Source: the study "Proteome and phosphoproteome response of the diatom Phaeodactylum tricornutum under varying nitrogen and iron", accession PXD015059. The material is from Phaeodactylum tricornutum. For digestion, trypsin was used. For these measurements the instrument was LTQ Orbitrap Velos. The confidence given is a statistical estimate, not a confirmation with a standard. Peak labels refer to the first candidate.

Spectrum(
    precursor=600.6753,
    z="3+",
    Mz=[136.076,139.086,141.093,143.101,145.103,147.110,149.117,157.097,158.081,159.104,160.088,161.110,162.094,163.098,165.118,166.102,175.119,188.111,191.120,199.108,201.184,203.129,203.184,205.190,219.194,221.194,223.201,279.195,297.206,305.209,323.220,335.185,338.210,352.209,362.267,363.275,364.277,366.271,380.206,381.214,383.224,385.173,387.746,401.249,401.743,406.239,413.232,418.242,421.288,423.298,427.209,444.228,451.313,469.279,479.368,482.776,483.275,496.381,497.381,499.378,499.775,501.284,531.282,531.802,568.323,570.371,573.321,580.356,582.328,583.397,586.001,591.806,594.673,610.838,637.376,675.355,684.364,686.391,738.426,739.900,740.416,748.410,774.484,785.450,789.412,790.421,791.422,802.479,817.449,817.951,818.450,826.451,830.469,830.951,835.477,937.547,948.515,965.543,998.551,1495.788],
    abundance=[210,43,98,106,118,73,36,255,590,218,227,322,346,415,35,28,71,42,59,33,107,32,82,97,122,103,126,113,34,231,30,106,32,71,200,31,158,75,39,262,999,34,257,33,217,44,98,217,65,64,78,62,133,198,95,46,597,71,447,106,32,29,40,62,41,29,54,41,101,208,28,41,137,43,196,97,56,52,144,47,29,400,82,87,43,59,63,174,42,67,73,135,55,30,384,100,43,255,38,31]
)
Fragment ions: [(451.313, "y1"), (580.356, "y2"), (637.376, "y3"), (738.426, "y4"), (835.477, "y5"), (418.242, "y5++"), (998.551, "y6"), (499.775, "y6++"), (352.209, "b4++"), (802.479, "b5"), (401.743, "b5++"), (965.543, "b6"), (483.275, "b6++"), (531.802, "b7++"), (582.328, "b8++"), (610.838, "b9++"), (675.355, "b10++"), (818.450, "y5-NH3"), (686.391, "b4-NH3"), (785.450, "b5-NH3"), (948.515, "b6-NH3"), (573.321, "b8-H2O++"), (774.484, "a5"), (937.547, "a6"), (594.673, "parent-H2O+++"), (136.076, "Imm-Y"), (305.209, "intact tag")]
Candidate: [+304.2054]-GRGQVYPTGEK[+304.2054] [0.99]
PTMs: an iTRAQ 8-plex tag on the N-terminus and an iTRAQ 8-plex tag on K11
Calculated monoisotopic mass: 1799.0151 Da
Backbone bonds with an ion: 7 of 10
Source protein: Cytochrome f (petA, A0T0C9)
Organism: Phaeodactylum tricornutum
Precursor neutral mass: 1799.004 Da
Order not fixed by the main ion series: G1-Q4